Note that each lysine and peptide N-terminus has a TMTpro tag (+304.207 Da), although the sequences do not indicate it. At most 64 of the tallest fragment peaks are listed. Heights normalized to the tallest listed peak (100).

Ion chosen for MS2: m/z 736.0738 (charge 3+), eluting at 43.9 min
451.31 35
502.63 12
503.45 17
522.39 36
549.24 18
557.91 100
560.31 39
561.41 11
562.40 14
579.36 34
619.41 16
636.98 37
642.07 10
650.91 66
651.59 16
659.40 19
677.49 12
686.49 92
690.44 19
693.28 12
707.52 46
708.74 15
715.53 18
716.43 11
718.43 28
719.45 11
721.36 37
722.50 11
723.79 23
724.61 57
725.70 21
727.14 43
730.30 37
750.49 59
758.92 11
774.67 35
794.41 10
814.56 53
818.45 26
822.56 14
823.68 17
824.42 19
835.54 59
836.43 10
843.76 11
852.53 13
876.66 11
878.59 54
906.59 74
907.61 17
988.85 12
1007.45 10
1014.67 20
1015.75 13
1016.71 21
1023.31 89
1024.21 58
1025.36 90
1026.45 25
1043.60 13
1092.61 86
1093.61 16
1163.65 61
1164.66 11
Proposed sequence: SQVGSLTDAHAQQQK (near certain)
Formula: C81[13C]14H158N24[15N]4O31
Calculated mass: 2205.1999 Da
Precursor error: -0.1 ppm
Share of listed intensity explained: 54%
Cleavages seen: 9 of 14
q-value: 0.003
Residues whose order the peaks leave open: S1-V3, G4-L6, T7-D8
Interpreted peaks: 451.31 -> y1, 579.36 -> y2, 707.52 -> y3, 835.54 -> y4, 906.59 -> y5, 1043.60 -> y6, 522.39 -> y6(2+), 557.91 -> y7(2+), 794.41 -> y12(2+), 619.41 -> b3, 876.66 -> b6, 1092.61 -> b8, 1163.65 -> b9, 650.91 -> b10(2+), 686.49 -> b11(2+), 750.49 -> b12(2+), 814.56 -> b13(2+), 878.59 -> b14(2+), 562.40 -> y2-17, 690.44 -> y3-17, 818.45 -> y4-17, 659.40 -> b4-17, 677.49 -> b11-18(2+), 730.30 -> parent-18(3+), 836.43 -> y4 isotope, 907.61 -> y5 isotope, 1093.61 -> b8 isotope, 1164.66 -> b9 isotope

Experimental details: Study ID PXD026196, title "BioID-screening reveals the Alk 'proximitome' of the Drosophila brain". Sample: Drosophila melanogaster. The study maps proteins in proximity to the receptor tyrosine kinase Alk in the Drosophila larval brain by in vivo proximity labelling with BirA*, TurboID and miniTurbo fused to endogenous Alk via CRISPR/Cas9 knock-in. Biotinylated proteins were enriched on streptavidin and quantified by multiplexed TMTpro LC-MS/MS against control brains. Sample conditions: material: larval brain; extract: streptavidin pull-down of biotinylated proteins. Digested with trypsin. The instrument was Orbitrap Fusion Lumos, and the fragmentation method was CID. Fragment tolerance: 0.5 m/z.